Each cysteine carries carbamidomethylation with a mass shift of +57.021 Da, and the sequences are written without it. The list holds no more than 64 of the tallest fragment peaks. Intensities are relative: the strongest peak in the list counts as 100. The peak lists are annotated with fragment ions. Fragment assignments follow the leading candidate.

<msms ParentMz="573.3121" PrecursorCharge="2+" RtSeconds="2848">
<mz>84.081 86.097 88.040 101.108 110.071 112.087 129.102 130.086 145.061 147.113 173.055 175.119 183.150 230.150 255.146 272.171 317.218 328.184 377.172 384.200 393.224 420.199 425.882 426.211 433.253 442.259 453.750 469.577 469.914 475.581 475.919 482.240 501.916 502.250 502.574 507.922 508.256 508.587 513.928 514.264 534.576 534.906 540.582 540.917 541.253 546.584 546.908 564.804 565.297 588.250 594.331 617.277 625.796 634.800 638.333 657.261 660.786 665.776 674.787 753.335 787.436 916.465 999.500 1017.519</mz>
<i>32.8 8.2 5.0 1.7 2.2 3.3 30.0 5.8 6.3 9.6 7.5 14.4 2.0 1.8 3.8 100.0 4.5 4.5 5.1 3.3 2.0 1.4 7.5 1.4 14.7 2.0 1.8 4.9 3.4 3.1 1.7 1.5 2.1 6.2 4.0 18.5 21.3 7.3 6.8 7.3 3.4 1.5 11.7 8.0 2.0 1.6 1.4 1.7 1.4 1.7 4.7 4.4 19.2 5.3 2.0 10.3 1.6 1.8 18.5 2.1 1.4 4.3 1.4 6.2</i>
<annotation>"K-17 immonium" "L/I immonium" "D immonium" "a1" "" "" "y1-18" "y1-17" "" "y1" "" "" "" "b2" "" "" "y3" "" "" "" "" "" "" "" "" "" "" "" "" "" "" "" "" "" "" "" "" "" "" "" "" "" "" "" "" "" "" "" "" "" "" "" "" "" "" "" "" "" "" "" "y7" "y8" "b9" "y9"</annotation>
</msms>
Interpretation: KTENDIQGLK
Posterior probability: 90%
Could also be: none
Modifications: none
Molecular formula: C48H84N14O18
Monoisotopic mass: 1144.6088 Da
Intensity explained: 23%
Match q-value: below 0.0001
From protein: PH domain-containing protein (TRIADDRAFT_61339, B3SAQ2)
Measured neutral mass: 1144.610 Da
Order not fixed by the main ion series: N4-Q7, G8-L9

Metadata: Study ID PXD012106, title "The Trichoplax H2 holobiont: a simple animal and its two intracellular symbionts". Source organism: Trichoplax sp. H2. Sample conditions: material: whole animals. Enzyme used for proteolysis: trypsin. The peptide ions were fragmented by HCD; the mass spectrometer was Q Exactive.